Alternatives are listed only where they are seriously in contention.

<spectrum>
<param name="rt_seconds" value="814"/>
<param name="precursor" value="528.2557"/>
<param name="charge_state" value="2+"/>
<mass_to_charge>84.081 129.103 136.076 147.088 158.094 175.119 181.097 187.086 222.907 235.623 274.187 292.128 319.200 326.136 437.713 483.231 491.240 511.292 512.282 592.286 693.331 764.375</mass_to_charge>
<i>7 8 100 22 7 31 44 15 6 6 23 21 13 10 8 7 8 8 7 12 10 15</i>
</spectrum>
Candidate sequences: {"YQATTGDATK": "confident, 99%"}
Molecular formula: C44H70N12O18
Calculated mass: 1054.4931 Da
Error: +3.5 ppm
Neutral mass: 1054.497 Da
Order taken from the database: Y1-Q2, G6-D7, A8-K10
Marked peaks: K-17 immonium at 84.081, Y immonium at 136.076, b2 at 292.128, y3 at 319.200, y9-18^2+ at 437.713, y5 at 491.240, y6 at 592.286, y7 at 693.331, y8 at 764.375

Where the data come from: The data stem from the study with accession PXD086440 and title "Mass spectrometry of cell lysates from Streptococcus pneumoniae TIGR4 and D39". Species in the dataset: Streptococcus pneumoniae TIGR4 and Streptococcus pneumoniae D39. Sample details: strain: D39; genotype: wild type; material: cell lysate; extract: size-exclusion fractions 4-5, >10 kDa, SDS-PAGE band. Protease for the digest: trypsin. The experiment used Q Exactive HF as its mass spectrometer.